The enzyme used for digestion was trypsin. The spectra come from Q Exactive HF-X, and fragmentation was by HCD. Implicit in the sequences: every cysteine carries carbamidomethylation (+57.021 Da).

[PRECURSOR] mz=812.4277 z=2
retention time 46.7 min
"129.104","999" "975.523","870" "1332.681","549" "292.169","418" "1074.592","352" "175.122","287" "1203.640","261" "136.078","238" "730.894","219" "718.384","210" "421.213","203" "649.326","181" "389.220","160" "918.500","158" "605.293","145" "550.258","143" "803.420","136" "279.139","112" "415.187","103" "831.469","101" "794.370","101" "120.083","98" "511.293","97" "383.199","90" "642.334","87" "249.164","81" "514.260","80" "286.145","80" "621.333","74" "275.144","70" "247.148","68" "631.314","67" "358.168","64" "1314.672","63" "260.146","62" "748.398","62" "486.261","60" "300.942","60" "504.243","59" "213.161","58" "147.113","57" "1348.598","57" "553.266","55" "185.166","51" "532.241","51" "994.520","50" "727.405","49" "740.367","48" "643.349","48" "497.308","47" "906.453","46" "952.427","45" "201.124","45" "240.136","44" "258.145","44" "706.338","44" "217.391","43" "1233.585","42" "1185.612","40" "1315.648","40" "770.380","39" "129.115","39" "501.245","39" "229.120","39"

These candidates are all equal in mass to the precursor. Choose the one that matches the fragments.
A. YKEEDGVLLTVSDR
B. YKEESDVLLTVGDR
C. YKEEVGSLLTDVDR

The peptide is YKEEVGSLLTDVDR (C). Tally of matched b and y ions: 8 for A, 8 for B and 16 for C.

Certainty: near certain, 99%
What each peak is:
y9 975.523
y12 1332.681
b2 292.169
y10 1074.592
y1 175.122
y11 1203.640
Y immonium 136.078
y13^2 730.894
y6 718.384
b3 421.213
b5 649.326
y3 389.220
y8 918.500
y5 605.293
b4 550.258
prec-H2O^2 803.420
EEVG internal 415.187
y7 831.469
EVG internal 286.145
a5 621.333
b2-NH3 275.144
b5-H2O 631.314
EEV internal 358.168
y12-H2O 1314.672
KEEV internal 486.261
y4 504.243
b4-H2O 532.241
SL internal 201.124
y12-NH3 1315.648
R immonium 129.115
EV internal 229.120